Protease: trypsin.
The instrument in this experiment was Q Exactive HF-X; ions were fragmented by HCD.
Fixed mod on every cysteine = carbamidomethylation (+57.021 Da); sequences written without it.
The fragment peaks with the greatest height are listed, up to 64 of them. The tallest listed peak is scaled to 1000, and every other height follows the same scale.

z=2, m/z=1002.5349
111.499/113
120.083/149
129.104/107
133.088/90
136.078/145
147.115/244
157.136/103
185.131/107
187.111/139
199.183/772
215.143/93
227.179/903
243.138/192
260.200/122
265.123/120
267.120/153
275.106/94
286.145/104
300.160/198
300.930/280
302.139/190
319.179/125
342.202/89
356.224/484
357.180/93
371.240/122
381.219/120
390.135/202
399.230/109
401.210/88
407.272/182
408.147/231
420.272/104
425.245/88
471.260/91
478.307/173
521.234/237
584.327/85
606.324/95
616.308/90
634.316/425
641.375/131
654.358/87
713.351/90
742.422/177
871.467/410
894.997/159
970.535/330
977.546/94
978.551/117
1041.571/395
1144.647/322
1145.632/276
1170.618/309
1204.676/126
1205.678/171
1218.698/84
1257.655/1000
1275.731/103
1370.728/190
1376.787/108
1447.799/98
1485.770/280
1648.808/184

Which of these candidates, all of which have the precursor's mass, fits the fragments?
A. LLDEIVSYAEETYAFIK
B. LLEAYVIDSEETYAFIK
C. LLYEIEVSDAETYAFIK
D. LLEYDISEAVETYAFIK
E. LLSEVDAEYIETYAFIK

Answer: D
Number of matched b and y ions: 10 for A, 10 for B, 9 for C, 17 for D and 8 for E.

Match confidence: high
Annotation: imm(F) (120.083) | y1-H2O (129.104) | imm(Y) (136.078) | y1 (147.115) | a2 (199.183) | int. LE-CO (215.143) | b2 (227.179) | int. LE (243.138) | y2 (260.200) | int. TY (265.123) | int. EAV (300.160) | b3 (356.224) | int. EYD-H2O (390.135) | int. ISEA (401.210) | y3 (407.272) | int. EYD (408.147) | y4 (478.307) | int. LEYD (521.234) | a5 (606.324) | b5-H2O (616.308) | b5 (634.316) | y5 (641.375) | y6 (742.422) | y7 (871.467) | y8 (970.535) | y9 (1041.571) | y10 (1170.618) | y11 (1257.655) | y12 (1370.728) | y13 (1485.770) | y14 (1648.808)